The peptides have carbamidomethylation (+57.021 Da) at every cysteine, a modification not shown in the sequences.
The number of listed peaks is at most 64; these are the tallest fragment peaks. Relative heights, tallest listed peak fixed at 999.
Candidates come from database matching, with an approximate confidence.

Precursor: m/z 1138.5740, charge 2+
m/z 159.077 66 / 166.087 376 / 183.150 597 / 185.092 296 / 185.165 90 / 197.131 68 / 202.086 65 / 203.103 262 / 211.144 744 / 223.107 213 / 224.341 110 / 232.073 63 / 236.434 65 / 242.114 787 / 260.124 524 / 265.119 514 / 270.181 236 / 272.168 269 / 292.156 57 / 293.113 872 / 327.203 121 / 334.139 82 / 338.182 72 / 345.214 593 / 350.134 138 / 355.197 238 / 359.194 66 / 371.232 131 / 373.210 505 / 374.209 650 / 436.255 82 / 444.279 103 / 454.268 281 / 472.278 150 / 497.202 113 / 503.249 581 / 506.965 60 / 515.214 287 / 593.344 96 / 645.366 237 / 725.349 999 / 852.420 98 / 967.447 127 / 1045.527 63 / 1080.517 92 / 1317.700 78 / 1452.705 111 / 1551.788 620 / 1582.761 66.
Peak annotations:
159.08 → int. TG
166.09 → y1+
183.15 → int. PI-CO
185.09 → b2-H2O+
203.10 → b2+
211.14 → int. PI
223.11 → y2+
242.11 → b3-H2O+
260.12 → b3+
265.12 → int. YE-CO
270.18 → int. GIV
293.11 → int. YE
334.14 → y3-H2O+
338.18 → int. VTH
345.21 → a4+
350.13 → int. YEG
355.20 → b4-H2O+
371.23 → int. TGIV
373.21 → b4+
374.21 → int. PIY
444.28 → a5+
454.27 → b5-H2O+
472.28 → b5+
497.20 → y4-H2O+
503.25 → int. PIYE
515.21 → y4+
725.35 → y6+
1317.70 → y12+
1551.79 → b16+
Candidate: TTGIVLDSGDGVTHVVPIYEGF [strong, 90%]
Formula: C103H158N24O34
Calculated monoisotopic mass: 2275.1372 Da
Order not shown by the fragments: L6-D10, G11-V16, P17-I18, Y19-E20

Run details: The biological source of the sample is Sordaria macrospora. The sample: material: mycelium, biotin affinity-enriched proteins; medium: Biomalt maize medium. Digestion enzyme: trypsin. Run on Q Exactive HF. Peaks come from MaxQuant's processed lists, in which most multiply charged fragments are given as 1+.